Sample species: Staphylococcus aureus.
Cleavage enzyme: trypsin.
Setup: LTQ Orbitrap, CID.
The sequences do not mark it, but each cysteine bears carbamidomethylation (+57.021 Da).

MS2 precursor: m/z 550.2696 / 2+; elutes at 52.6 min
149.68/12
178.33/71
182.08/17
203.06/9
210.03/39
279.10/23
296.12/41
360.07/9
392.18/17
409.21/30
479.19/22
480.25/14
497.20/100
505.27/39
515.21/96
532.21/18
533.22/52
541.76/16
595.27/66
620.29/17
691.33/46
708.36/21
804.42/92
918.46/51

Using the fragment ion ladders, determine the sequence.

The precursor's neutral mass is 1098.525 Da, given m/z 550.2696 and charge 2+.

y ions in order from the C-terminus, measured from water plus a proton (19.018):
y1 182.08: +163.06 = Y
y2 296.12: +114.04 = N
y3 409.21: +113.09 = L/I
y4 480.25: +71.04 = A
y5 595.27: +115.02 = D
y6 708.36: +113.09 = L/I
Interval from the last y ion to the full peptide (MH+): 391.17 = residues not identified by this step

We read the b series from the N-terminus, starting from a proton (1.007):
b2 279.10: +278.09 = possibly D + Y, or F + M, or M + M(+15.99) (order not shown)
b3 392.18: +113.08 = L/I
b4 505.27: +113.09 = L/I
b5 620.29: +115.02 = D
b6 691.33: +71.04 = A
b7 804.42: +113.09 = L/I
b8 918.46: +114.04 = N
Last b -> MH+ - H2O (whole peptide): 163.06 = Y

Reading, N- to C-terminus: <278.09>LLDALNY (unresolved stretches are given as masses). L = Leu or Ile.

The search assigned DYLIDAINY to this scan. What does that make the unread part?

Gap 278.09 -> DY (278.090)
Total: 1098.523 Da calculated, 1098.525 Da from the precursor.

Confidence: 99%
Fragment assignments: 182.08 = y1+, 279.10 = b2+, 296.12 = y2+, 392.18 = b3+, 409.21 = y3+, 480.25 = y4+, 505.27 = b4+, 541.76 = prec-NH3++, 595.27 = y5+, 620.29 = b5+, 691.33 = b6+, 708.36 = y6+, 804.42 = b7+, 918.46 = b8+